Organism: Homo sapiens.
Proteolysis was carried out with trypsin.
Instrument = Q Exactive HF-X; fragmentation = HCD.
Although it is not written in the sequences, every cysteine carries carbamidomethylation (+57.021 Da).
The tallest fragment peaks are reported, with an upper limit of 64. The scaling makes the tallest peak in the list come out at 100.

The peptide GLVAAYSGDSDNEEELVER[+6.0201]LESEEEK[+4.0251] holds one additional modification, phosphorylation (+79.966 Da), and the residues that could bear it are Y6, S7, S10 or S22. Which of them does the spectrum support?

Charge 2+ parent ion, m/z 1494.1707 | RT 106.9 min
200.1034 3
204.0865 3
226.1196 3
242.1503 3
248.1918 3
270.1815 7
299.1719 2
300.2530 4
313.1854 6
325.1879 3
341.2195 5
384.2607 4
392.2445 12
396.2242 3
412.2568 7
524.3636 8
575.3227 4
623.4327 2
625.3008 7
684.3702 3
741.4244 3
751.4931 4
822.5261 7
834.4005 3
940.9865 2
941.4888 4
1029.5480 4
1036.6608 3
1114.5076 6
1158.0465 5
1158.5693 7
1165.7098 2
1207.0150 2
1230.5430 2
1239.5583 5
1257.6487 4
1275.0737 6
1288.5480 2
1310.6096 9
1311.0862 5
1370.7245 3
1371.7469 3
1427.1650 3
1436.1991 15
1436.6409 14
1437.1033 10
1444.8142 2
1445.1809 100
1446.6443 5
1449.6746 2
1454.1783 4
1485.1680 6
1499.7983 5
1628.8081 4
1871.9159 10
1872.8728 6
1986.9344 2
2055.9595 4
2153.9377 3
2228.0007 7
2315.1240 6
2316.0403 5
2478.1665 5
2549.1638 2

With the modification on S10 there is a fit to b9 at 834.4005 and y17 at 2153.9377; with it on S7 there is not. Supporting ion data: b6 at 575.3227, b9 at 834.4005 and y17 at 2153.9377. Fit: S10, not Y6. The site that agrees with y5 at 625.3008, y12 at 1499.7983 and y15 at 1871.9159 is S10 and not S22. The answer is S10, corresponding to GLVAAYSGDS[+79.9663]DNEEELVER[+6.0201]LESEEEK[+4.0251].

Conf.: near certain
Fragment annotation: 242.1503 [int(VAA)] | 270.1815 [b3] | 341.2195 [b4] | 384.2607 [a5] | 412.2568 [b5] | 575.3227 [b6] | 625.3008 [y5] | 834.4005 [b9] | 1029.5480 [y8] | 1114.5076 [y19-H3PO4(2+)] | 1207.0150 [y20(2+)] | 1239.5583 [y21-H3PO4(2+)] | 1257.6487 [y10] | 1275.0737 [y22-H3PO4(2+)] | 1288.5480 [y21(2+)] | 1310.6096 [y23-H3PO4(2+)] | 1445.1809 [p-H3PO4(2+)] | 1485.1680 [p-H2O(2+)] | 1499.7983 [y12] | 1871.9159 [y15] | 1986.9344 [y16] | 2055.9595 [y17-H3PO4] | 2153.9377 [y17] | 2228.0007 [y19-H3PO4] | 2549.1638 [y22-H3PO4]